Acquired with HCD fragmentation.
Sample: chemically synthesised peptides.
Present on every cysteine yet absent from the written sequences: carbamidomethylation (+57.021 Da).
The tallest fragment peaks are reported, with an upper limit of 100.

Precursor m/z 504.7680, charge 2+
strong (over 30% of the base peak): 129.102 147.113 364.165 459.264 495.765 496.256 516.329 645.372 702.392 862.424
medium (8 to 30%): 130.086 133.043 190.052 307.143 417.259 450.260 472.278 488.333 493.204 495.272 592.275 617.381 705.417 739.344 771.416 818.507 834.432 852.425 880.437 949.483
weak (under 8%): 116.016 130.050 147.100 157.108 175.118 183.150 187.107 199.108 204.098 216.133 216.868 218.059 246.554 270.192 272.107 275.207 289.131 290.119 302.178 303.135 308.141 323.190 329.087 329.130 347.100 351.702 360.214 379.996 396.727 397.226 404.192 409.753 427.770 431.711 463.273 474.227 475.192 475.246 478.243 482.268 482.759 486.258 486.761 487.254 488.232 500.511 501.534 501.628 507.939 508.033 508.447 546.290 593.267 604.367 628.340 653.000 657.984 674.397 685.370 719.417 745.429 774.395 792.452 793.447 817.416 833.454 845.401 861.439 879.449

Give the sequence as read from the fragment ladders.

The neutral mass of the precursor (m/z 504.7680, 2+) is 1007.521 Da.

y ions: C-terminus first, starting mass water plus a proton (19.018):
y1 147.113: +128.095 = K
y2 307.143: +160.030 = C(+57.02)
y3 364.165: +57.022 = G
y4 493.204: +129.039 = E
y5 592.275: +99.071 = V
y6 739.344: +147.069 = F
y7 852.425: +113.081 = L/I
Between the last y ion and the whole peptide (MH+): 156.10 = R

b ladder, read from the N-terminal end, beginning with a proton (1.007):
b2 270.192: +269.185 = a gap that fits L/I + R (order open)
b3 417.259: +147.067 = F
b4 516.329: +99.070 = V
b5 645.372: +129.043 = E
b6 702.392: +57.020 = G
b7 862.424: +160.032 = C(+57.02)
Spacing between the final b ion and MH+ minus water: 128.09 = K

RLFVEGCK is the matched peptide, and its calculated mass is 1007.522 Da. The ladders do not distinguish L from I.

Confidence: 99%
Peaks accounted for: 645.372 [b(5)]; 496.256 [p-NH3++]; 862.424 [b(7)]; 364.165 [y(3)]; 147.113 [y(1)]; 702.392 [b(6)]; 129.102 [y(1)-H2O]; 516.329 [b(4)]; 495.765 [p-H2O++]; 307.143 [y(2)]; 834.432 [a(7)]; 130.086 [y(1)-NH3]; 493.204 [y(4)]; 133.043 [immonium C(cam)]; 417.259 [b(3)]; 617.381 [a(5)]; 592.275 [y(5)]; 852.425 [y(7)]; 488.333 [a(4)]; 739.344 [y(6)]; 289.131 [y(2)-H2O]; 323.190 [b(5)++]; 351.702 [b(6)++]; 845.401 [b(7)-NH3]; 475.192 [y(4)-H2O]; 674.397 [a(6)]; 270.192 [b(2)]; 628.340 [b(5)-NH3]; 290.119 [y(2)-NH3]; 685.370 [b(6)-NH3]; 218.059 [int. GC]; 347.100 [int. EGC]; 431.711 [b(7)++]